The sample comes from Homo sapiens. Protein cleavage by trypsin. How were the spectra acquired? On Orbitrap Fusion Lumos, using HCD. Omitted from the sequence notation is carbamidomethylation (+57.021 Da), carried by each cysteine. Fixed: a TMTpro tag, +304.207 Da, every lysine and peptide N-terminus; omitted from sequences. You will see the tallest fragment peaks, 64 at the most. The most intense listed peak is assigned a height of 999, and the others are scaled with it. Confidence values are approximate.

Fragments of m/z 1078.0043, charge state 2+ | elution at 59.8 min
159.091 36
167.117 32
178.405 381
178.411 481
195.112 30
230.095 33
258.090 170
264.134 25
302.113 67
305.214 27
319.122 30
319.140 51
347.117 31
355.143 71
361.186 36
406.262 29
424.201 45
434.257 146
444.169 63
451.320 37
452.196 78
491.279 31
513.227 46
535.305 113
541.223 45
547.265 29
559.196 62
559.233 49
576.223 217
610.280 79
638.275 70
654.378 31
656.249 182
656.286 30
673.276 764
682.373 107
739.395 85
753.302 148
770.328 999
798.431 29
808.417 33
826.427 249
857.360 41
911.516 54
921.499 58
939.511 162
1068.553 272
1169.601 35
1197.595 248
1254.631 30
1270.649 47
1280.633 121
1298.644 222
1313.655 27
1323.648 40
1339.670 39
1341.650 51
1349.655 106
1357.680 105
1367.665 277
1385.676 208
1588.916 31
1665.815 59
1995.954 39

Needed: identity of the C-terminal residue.
That is asparagine (N).

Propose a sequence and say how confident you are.
ETFGSLEETSPPPCWN - 0.99

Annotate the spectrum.
319.140 -> y2, 576.223 -> y4, 673.276 -> y5, 770.328 -> y6, 857.360 -> y7, 434.257 -> b1, 535.305 -> b2, 682.373 -> b3, 739.395 -> b4, 826.427 -> b5, 939.511 -> b6, 1068.553 -> b7, 1197.595 -> b8, 1298.644 -> b9, 1385.676 -> b10, 302.113 -> y2-NH3, 559.196 -> y4-NH3, 656.249 -> y5-NH3, 753.302 -> y6-NH3, 808.417 -> b5-H2O, 921.499 -> b6-H2O, 1280.633 -> b9-H2O, 1367.665 -> b10-H2O, 406.262 -> a1, 654.378 -> a3, 798.431 -> a5, 911.516 -> a6, 1169.601 -> a8, 1270.649 -> a9, 1357.680 -> a10, 167.117 -> int(PP-CO), 195.112 -> int(PP), 230.095 -> int(PC-CO), 258.090 -> int(PC), 319.122 -> int(CW-CO), 347.117 -> int(CW), 355.143 -> int(PPC), 444.169 -> int(PCW), 452.196 -> int(PPPC), 541.223 -> int(PPCW), 638.275 -> int(PPPCW), 159.091 -> immonium W, 305.214 -> tag ion

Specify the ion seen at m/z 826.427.
Identity of m/z 826.427: b5 - the first 5 residues (ETFGS), charge 1+.

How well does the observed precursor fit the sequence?
By calculation the m/z is 1078.0023, which means an error of +1.9 ppm.